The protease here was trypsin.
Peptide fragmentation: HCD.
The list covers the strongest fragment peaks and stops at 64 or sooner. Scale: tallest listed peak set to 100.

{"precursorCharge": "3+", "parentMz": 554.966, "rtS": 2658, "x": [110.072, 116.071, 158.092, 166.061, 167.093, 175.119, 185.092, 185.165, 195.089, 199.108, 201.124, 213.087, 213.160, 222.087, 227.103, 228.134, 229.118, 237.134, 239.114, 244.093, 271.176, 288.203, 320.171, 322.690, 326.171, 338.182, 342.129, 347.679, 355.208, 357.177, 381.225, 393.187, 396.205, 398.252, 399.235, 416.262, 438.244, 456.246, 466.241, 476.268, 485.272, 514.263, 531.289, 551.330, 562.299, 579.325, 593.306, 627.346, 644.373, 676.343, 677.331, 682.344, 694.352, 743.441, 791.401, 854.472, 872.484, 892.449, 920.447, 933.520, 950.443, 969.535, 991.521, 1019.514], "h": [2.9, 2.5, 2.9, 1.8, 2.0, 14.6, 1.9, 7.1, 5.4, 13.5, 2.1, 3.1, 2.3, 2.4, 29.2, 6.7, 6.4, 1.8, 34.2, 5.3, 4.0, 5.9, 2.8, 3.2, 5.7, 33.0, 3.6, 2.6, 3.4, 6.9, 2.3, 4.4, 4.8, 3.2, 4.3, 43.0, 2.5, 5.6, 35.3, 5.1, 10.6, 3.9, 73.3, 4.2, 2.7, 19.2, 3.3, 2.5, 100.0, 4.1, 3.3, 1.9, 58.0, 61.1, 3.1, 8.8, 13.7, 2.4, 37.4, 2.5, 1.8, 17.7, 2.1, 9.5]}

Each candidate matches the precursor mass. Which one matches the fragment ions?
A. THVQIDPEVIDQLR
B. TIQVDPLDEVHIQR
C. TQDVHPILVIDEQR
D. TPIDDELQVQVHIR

THVQIDPEVIDQLR, choice A.

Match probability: 0.99
Matched peaks: Imm-H (110.072), y1-NH3+ (158.092), y1+ (175.119), internal DP-CO (185.092), internal VI-CO (185.165), internal PE-CO (199.108), internal ID-CO (201.124), internal DP (213.087), internal VI (213.160), internal PE (227.103), internal VQ (228.134), internal ID (229.118), internal HV (237.134), b2+ (239.114), internal DQ (244.093), y2-NH3+ (271.176), y2+ (288.203), b3-H2O+ (320.171), y5++ (322.690), internal IDP (326.171), b3+ (338.182), internal DPE (342.129), b6++ (347.679), internal QID (357.177), b7++ (396.205), y3-H2O+ (398.252), y3-NH3+ (399.235), y3+ (416.262), a4+ (438.244), internal VQID (456.246), b4+ (466.241), y8-H2O++ (476.268), y8++ (485.272), y4-NH3+ (514.263), y4+ (531.289), a5+ (551.330), b5-NH3+ (562.299), b5+ (579.325), y5-NH3+ (627.346), y5+ (644.373), b6-H2O+ (676.343), b6-NH3+ (677.331), internal PEVIDQ (682.344), b6+ (694.352), y6+ (743.441), b7+ (791.401), y7-H2O+ (854.472), y7+ (872.484), a8+ (892.449), b8+ (920.447), y8+ (969.535), a9+ (991.521), b9+ (1019.514)